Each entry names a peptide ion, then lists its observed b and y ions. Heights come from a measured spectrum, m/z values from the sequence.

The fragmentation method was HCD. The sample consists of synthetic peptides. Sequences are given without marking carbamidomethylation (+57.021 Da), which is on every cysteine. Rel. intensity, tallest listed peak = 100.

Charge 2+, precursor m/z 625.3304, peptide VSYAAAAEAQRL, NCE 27
187.108: 16 "b2" / 288.203: 10 "y2" / 350.171: 23 "b3" / 415.230: 3 "y8++" / 416.262: 12 "y3"
421.208: 20 "b4" / 450.749: 2 "y9++" / 487.299: 30 "y4" / 492.245: 13 "b5" / 532.280: 12 "y10++"
559.783: 4 "b11++" / 563.282: 9 "b6" / 575.796: 2 "y11++" / 616.341: 50 "y5" / 634.320: 4 "b7"
687.378: 85 "y6" / 758.416: 100 "y7" / 763.362: 2 "b8" / 829.453: 98 "y8" / 834.399: 1 "b9"
900.490: 54 "y9" / 1063.553: 21 "y10" / 1150.585: 12 "y11"

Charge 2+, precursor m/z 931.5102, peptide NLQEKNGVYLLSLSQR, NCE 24
175.119: 8 "y1" / 303.178: 8 "y2" / 356.193: 24 "b3" / 390.210: 22 "y3" / 485.235: 39 "b4"
590.326: 63 "y5" / 613.330: 10 "b5" / 689.396: 8 "y12++" / 703.410: 14 "y6" / 727.373: 31 "b6"
753.917: 24 "y13++" / 816.494: 31 "y7" / 817.947: 45 "y14++" / 874.489: 8 "y15++" / 883.463: 33 "b8"
979.557: 65 "y8" / 1078.625: 8 "y9" / 1135.647: 51 "y10" / 1159.611: 12 "b10" / 1249.690: 100 "y11"
1272.695: 27 "b11" / 1377.785: 14 "y12" / 1506.828: 12 "y13"

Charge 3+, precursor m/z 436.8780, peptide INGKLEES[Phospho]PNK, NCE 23
147.113: 3 "y1" / 228.134: 5 "b2" / 358.208: 6 "y3" / 413.251: 1 "b4" / 512.739: 2 "y8++"
525.207: 2 "y4" / 541.250: 37 "y9++" / 581.761: 1 "b10++" / 598.271: 100 "y10++" / 654.249: 1 "y5"
783.292: 2 "y6" / 896.376: 6 "y7"